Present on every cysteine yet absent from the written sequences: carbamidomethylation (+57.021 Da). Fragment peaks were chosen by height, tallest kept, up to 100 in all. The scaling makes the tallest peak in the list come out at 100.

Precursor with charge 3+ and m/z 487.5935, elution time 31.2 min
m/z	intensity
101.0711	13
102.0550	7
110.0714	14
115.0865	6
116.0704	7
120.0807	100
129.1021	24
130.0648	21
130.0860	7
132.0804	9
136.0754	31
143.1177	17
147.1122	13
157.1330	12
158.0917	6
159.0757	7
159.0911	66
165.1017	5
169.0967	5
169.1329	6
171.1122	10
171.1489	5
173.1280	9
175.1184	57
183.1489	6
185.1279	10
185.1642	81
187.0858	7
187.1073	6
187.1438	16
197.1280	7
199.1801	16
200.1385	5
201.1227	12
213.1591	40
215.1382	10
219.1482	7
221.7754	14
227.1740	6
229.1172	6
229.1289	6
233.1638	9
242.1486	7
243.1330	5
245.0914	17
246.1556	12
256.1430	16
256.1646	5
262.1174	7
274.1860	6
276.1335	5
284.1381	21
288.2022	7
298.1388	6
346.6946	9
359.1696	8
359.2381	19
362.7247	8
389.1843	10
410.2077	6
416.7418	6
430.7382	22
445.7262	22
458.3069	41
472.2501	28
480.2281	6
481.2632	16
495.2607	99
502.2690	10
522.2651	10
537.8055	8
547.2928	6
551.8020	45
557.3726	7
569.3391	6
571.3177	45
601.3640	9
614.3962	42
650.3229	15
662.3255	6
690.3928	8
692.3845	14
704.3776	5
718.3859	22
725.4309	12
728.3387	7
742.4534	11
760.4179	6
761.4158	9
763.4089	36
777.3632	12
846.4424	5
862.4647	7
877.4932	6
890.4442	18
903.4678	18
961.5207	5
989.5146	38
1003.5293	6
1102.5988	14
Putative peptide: VLAHRDPAELPWG, 99%
Chemical formula: C67H101N19O18; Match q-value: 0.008; Measured neutral mass: 1459.759 Da; Order taken from the database: V1-L2, A3-D6, P7-A8, W12-G13
Fragment ions:
  262.1174 y2
  359.1696 y3
  472.2501 y4
  213.1591 b2
  692.3845 b6
  346.6946 b6^2
  430.7382 b8^2
  989.5146 b9
  495.2607 b9^2
  1102.5988 b10
  551.8020 b10^2
  185.1642 a2
  961.5207 a9
  298.1388 PAE internal
  480.2281 AHRD internal
  102.0550 immonium E
  110.0714 immonium H
  159.0911 immonium W

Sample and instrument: Experimental condition: organism: Homo sapiens; material: ancient dental calculus; protein fraction: insoluble (GuHCl). The protein sample was treated with trypsin for digestion.